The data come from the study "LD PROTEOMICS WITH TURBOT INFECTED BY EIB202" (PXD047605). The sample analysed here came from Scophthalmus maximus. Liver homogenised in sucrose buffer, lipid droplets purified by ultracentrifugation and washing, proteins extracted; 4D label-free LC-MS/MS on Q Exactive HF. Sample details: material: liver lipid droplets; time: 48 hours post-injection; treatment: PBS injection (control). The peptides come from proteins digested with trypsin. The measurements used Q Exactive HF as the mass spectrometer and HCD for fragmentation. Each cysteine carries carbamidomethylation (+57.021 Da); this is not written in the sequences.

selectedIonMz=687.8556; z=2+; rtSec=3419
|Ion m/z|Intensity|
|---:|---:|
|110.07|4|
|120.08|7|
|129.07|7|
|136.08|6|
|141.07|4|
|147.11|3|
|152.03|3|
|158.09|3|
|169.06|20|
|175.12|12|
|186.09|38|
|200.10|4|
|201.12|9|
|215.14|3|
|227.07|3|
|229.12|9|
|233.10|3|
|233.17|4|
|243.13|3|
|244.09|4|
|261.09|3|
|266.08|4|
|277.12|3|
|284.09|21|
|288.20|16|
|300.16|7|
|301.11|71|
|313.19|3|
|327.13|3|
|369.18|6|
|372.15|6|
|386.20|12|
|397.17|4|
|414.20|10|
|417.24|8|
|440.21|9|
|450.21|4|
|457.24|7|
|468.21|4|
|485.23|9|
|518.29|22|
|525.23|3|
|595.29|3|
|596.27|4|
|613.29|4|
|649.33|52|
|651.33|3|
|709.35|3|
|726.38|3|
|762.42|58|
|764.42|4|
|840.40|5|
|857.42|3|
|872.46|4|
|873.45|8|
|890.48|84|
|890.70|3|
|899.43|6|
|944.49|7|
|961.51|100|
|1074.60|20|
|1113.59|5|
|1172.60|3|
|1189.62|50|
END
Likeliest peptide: GQDLAQLMTEIR (near certain)
Modified residues: none; Precursor mass error: -0.5 ppm; Matched intensity: 86%; Cleavages seen: 10 of 11; Neutral mass: 1373.697 Da
Assigned peaks:
ion	m/z
a(2)	158.09
b(2)-NH3	169.06
y(1)	175.12
b(2)	186.09
int. AQ	200.10
int. DL-CO	201.12
int. EI-CO	215.14
int. DL	229.12
int. MT	233.10
int. EI	243.13
int. QD	244.09
b(3)-NH3	284.09
y(2)	288.20
int. DLA	300.16
b(3)	301.11
int. LAQ	313.19
a(4)	386.20
b(4)-NH3	397.17
b(4)	414.20
y(3)	417.24
a(5)	457.24
b(5)-NH3	468.21
b(5)	485.23
y(4)	518.29
b(6)-NH3	596.27
b(6)	613.29
y(5)	649.33
b(7)-NH3	709.35
b(7)	726.38
y(6)	762.42
b(8)	857.42
y(7)-H2O	872.46
y(7)-NH3	873.45
y(7)	890.48
y(8)-NH3	944.49
y(8)	961.51
y(9)	1074.60
y(10)-NH3	1172.60
y(10)	1189.62